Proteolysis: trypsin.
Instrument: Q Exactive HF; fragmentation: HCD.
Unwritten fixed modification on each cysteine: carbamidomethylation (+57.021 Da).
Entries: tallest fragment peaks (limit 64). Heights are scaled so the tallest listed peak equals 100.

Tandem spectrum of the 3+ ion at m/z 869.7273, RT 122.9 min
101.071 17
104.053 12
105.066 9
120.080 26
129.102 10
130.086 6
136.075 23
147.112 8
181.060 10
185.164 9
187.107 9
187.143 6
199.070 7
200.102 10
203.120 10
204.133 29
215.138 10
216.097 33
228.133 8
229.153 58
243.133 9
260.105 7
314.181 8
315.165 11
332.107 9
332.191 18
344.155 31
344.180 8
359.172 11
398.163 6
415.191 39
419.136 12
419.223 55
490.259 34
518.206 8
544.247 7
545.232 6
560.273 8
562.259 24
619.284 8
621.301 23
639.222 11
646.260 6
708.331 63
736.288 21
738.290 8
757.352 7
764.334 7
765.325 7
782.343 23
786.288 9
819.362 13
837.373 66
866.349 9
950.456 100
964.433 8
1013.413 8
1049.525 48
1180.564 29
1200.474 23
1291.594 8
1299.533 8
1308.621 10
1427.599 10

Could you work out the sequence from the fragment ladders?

Neutral mass 2606.160 Da (precursor m/z 869.7273, 3+).

Here is the y series, read from the C-terminus and starting from water plus a proton (19.018):
y1 147.112: +128.094 = K
y2 204.133: +57.021 = G
y3 332.191: +128.058 = Q
y4 419.223: +87.032 = S
y5 490.259: +71.036 = A
y6 621.301: +131.042 = M
y7 708.331: +87.030 = S
y8 837.373: +129.042 = E
y9 950.456: +113.083 = L/I
y10 1049.525: +99.069 = V
y11 1180.564: +131.039 = M
y12 1308.621: +128.057 = Q
Intact peptide (MH+) less the final y ion: 1298.55 = a gap that this step does not resolve

b series read N-terminus first; origin at a proton (1.007):
b2 216.097: +215.090 = a gap that fits N + T, or Q + S (order open)
b3 344.155: +128.058 = Q
b4 415.191: +71.036 = A
b5 562.259: +147.068 = F
b6 619.284: +57.025 = G
b7 782.343: +163.059 = Y
b(n) 1200.474: +418.131 = a gap that this step does not resolve
b(n) 1299.533: +99.059 = V
b(n) 1427.599: +128.066 = Q

Reading, N- to C-terminus: <gap 215.090>QAFGY<gap 418.131>VQMVLESMASQGK (unresolved stretches are given as masses). Mass does not tell L from I, so L stands for either.

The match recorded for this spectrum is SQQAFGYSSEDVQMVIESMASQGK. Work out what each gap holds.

- SQ: calculated 215.091, observed 215.090
- SSED: calculated 418.134, observed 418.131
Calculated mass 2606.163 Da; observed 2606.160 Da.

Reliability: high, 99%
Peak labels: 147.112 y1; 204.133 y2; 332.191 y3; 419.223 y4; 490.259 y5; 621.301 y6; 708.331 y7; 837.373 y8; 950.456 y9; 1049.525 y10; 1180.564 y11; 1308.621 y12; 216.097 b2; 344.155 b3; 415.191 b4; 562.259 b5; 619.284 b6; 782.343 b7; 1200.474 b11; 1299.533 b12; 1427.599 b13; 129.102 y1-H2O; 130.086 y1-NH3; 187.107 y2-NH3; 314.181 y3-H2O; 315.165 y3-NH3; 819.362 y8-H2O; 1291.594 y12-NH3; 199.070 b2-NH3; 398.163 b4-NH3; 544.247 b5-H2O; 545.232 b5-NH3; 764.334 b7-H2O; 200.102 int(QA); 215.138 int(IE-CO); 228.133 int(VQ); 243.133 int(IE); 260.105 int(QM); 332.107 int(SED); 359.172 int(VQM); 419.136 int(SSED); 101.071 imm Q; 104.053 imm M; 120.080 imm F; 136.075 imm Y